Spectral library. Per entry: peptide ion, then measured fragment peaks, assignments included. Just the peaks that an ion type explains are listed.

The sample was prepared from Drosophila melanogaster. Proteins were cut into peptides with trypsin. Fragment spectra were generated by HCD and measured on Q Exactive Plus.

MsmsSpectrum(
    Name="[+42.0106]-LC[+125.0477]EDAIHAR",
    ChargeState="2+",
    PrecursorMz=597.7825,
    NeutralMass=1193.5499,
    ms2=[(84.045, 0.154, "immonium E-H2O"), (86.097, 0.566, "immonium L/I"), (102.055, 0.167, "immonium E"), (110.072, 0.139, "immonium H"), (128.107, 1.000, "a1"), (175.119, 0.214, "y1"), (246.156, 0.142, "y2"), (356.164, 0.173, "a2"), (366.149, 0.096, "b2-H2O"), (383.215, 0.256, "y3"), (384.159, 0.105, "b2"), (496.299, 0.152, "y4"), (520.236, 0.161, "y8++"), (567.337, 0.236, "y5"), (588.775, 0.094, "precursor-H2O++"), (682.364, 0.342, "y6"), (811.406, 0.555, "y7"), (1039.462, 0.465, "y8")]
)
Assignment confidence: 85%

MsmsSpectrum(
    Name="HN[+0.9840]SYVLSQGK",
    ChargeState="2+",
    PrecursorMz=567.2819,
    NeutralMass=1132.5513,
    ms2=[(84.045, 0.083, "immonium Q-NH3"), (84.082, 0.419, "immonium K-NH3"), (86.097, 0.499, "immonium L/I"), (101.072, 0.112, "immonium Q"), (110.072, 1.000, "immonium H"), (129.102, 0.806, "y1-H2O"), (130.086, 0.195, "y1-NH3"), (147.113, 0.534, "y1"), (186.124, 0.081, "y2-H2O"), (204.135, 0.258, "y2"), (253.093, 0.650, "b2"), (315.167, 0.086, "y3-NH3"), (419.225, 0.216, "y4"), (532.309, 0.105, "y5"), (558.279, 0.181, "precursor-H2O++"), (558.774, 0.116, "precursor-NH3++"), (602.259, 0.092, "b5"), (631.377, 0.075, "y6"), (715.343, 0.113, "b6"), (794.443, 0.077, "y7"), (881.473, 0.268, "y8"), (996.498, 0.246, "y9")]
)
Assignment confidence: 99%

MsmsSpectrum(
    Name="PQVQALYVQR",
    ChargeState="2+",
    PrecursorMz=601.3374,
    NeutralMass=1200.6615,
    ms2=[(84.045, 0.114, "immonium Q-NH3"), (86.097, 0.512, "immonium L/I"), (101.072, 0.149, "immonium Q"), (136.076, 0.134, "immonium Y"), (175.119, 0.364, "y1"), (198.124, 0.195, "a2"), (226.119, 1.000, "b2"), (325.187, 0.214, "b3"), (565.310, 0.194, "y4"), (592.829, 0.188, "precursor-NH3++"), (678.395, 0.153, "y5"), (749.430, 0.281, "y6"), (877.490, 0.519, "y7"), (976.558, 0.786, "y8")]
)
Assignment confidence: 99%